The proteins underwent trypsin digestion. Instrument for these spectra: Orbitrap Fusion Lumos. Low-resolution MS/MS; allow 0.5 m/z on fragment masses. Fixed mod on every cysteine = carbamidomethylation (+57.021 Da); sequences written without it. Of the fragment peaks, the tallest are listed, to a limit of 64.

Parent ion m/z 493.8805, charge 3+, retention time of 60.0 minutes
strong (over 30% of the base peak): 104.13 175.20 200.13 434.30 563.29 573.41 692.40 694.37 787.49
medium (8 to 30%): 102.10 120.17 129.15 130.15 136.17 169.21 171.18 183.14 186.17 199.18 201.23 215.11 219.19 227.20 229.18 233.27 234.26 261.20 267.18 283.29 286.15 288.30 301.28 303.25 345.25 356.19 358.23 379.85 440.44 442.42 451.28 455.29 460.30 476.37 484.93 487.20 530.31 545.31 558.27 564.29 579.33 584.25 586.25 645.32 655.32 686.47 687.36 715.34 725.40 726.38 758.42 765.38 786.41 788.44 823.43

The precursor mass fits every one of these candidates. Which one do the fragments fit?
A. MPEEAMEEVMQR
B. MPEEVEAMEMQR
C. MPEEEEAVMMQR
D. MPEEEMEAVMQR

B: MPEEVEAMEMQR.

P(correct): 99%
Explained peaks: imm M 104.13 | y1 175.20 | b2 229.18 | y2 303.25 | b3 or b6^2 358.23 | y3 434.30 | b4 487.20 | y4-18 545.31 | a5 558.27 | y4 563.29 | y4 isotope 564.29 | b5 586.25 | y5 694.37 | b6 715.34 | y6 765.38 | b7 786.41